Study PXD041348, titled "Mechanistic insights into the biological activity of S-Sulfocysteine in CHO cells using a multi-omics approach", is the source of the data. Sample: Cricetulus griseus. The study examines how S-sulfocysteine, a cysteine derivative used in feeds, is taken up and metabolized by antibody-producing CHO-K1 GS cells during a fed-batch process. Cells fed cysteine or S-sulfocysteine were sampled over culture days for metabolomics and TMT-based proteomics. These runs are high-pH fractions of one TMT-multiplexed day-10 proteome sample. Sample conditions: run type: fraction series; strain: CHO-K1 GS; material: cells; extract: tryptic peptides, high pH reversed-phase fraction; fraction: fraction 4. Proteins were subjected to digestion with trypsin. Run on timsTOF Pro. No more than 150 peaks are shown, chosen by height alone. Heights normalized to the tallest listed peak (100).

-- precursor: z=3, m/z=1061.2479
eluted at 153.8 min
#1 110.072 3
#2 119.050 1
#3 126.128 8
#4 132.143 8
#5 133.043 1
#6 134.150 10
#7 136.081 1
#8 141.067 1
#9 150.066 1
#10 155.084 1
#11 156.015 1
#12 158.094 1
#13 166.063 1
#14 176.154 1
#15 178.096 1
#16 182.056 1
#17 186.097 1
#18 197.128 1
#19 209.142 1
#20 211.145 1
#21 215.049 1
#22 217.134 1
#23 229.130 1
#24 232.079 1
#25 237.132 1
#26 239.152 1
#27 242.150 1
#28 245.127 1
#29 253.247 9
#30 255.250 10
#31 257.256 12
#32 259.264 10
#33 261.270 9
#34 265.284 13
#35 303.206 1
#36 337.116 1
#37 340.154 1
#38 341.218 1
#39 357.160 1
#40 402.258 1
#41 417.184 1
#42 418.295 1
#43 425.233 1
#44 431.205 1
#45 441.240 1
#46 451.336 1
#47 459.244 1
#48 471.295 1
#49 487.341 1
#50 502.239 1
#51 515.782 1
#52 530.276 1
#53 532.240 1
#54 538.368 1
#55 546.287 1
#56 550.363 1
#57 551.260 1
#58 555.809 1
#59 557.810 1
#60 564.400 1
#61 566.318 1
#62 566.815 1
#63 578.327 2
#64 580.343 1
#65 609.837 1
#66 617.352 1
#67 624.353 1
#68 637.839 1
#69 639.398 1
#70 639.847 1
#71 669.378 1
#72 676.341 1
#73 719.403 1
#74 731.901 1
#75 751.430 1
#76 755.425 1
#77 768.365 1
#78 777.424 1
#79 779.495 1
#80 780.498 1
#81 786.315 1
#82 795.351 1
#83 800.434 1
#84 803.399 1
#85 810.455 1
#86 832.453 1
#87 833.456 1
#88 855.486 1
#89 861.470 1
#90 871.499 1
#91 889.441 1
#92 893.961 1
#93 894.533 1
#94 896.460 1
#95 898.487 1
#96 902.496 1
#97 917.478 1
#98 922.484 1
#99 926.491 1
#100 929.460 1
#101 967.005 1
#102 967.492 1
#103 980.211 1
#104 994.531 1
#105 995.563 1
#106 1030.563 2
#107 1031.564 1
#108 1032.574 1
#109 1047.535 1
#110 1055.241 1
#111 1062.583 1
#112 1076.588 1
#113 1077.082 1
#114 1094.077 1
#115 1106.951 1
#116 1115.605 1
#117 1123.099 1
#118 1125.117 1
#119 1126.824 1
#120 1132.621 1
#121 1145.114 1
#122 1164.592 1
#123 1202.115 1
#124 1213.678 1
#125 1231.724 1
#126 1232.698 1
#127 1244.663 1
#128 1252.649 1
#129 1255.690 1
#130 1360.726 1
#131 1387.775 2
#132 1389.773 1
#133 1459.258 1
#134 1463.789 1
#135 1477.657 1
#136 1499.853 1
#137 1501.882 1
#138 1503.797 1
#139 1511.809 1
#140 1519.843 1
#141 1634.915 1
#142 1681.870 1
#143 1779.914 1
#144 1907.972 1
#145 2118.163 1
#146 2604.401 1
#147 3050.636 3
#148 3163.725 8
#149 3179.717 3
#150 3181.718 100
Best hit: [TMTpro]-LC[Carbamidomethyl]PGGQLPFLLYGTEVHTDTNK[TMTpro]I
Confidence: 90%
Could also be: none found
Intensity explained: 57% | Cleavages seen: 14 of 22 | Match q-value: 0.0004 | Neutral mass: 3180.722 Da
Ions assigned: [(564.400, "y2"), (779.495, "y4"), (894.533, "y5"), (995.563, "y6"), (1132.621, "y7"), (566.815, "y7++"), (1360.726, "y9"), (1681.870, "y12"), (1076.588, "y16++"), (2604.401, "y21"), (418.295, "b1"), (578.327, "b2"), (917.478, "b6"), (1030.563, "b7"), (1387.775, "b10"), (1094.077, "b17++"), (1202.115, "b19++"), (1252.649, "b20++"), (3050.636, "b22"), (1115.605, "y7-NH3"), (557.810, "y7-H2O++"), (1213.678, "y8-H2O"), (1055.241, "precursor-H2O+++"), (3181.718, "precursor"), (110.072, "H immonium"), (133.043, "C(cam) immonium"), (126.128, "tag reporter"), (132.143, "tag reporter"), (134.150, "tag reporter"), (780.498, "y4 M+1"), (1031.564, "b7 M+1"), (1077.082, "y16++ M+1")]